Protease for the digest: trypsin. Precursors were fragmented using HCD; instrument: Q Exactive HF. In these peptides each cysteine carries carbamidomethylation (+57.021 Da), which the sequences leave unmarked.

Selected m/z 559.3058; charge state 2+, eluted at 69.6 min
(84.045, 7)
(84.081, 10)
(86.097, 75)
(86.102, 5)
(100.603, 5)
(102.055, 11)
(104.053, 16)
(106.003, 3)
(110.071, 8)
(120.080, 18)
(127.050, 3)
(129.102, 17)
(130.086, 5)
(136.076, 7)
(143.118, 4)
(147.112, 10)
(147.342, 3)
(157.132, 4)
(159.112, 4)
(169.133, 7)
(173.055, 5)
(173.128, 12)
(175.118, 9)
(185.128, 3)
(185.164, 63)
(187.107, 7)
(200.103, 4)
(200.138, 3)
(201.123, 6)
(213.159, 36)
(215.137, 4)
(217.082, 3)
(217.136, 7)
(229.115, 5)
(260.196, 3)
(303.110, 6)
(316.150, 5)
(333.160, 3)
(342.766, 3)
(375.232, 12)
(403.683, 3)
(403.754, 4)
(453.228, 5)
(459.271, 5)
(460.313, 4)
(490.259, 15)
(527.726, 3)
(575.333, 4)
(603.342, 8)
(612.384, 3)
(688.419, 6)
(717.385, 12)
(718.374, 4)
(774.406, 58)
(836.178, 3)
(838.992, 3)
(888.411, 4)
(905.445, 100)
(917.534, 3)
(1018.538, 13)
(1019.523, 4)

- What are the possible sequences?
    VLMGNIDLSR, near certain

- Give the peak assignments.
  L/I immonium (86.097), M immonium (104.053), LS-CO internal (173.128), y1 (175.118), a2 (185.164), LS internal (201.123), b2 (213.159), ID internal (229.115), MGN internal (303.110), DLS internal (316.150), y3 (375.232), y8^2+ (453.228), y4 (490.259), y5 (603.342), y6 (717.385), y7 (774.406), y8-NH3 (888.411), y8 (905.445), y9 (1018.538)